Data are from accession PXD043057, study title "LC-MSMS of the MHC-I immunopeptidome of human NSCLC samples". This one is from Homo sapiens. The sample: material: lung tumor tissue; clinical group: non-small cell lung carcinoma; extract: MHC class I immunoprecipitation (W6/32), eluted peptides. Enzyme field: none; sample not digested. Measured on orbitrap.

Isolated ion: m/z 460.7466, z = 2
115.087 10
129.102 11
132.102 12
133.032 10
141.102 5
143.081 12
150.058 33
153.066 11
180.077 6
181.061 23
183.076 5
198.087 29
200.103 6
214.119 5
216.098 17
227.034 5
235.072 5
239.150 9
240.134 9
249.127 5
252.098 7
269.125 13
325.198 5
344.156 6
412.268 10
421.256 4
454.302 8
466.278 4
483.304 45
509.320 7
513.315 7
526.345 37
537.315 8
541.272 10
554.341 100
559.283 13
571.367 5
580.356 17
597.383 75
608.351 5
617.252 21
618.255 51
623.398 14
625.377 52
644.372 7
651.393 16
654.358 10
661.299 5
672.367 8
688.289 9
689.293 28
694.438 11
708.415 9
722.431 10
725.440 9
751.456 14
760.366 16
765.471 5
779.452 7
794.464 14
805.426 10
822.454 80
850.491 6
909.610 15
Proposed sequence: SQQKSLVM 90%
Elemental formula: C38H69N11O13S | Theoretical neutral mass: 919.4797 Da | Matched intensity: 13% | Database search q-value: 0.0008 | Protein: Interleukin-1 beta (IL1B, P01584) | Residues: 129-136 | Taxon: Homo sapiens | Precursor neutral mass: 919.479 Da
Fragment assignments: 150.058 y1 | 249.127 y2 | 216.098 b2 | 344.156 b3 | 559.283 b5 | 672.367 b6 | 198.087 b2-H2O | 541.272 b5-H2O | 654.358 b6-H2O | 644.372 a6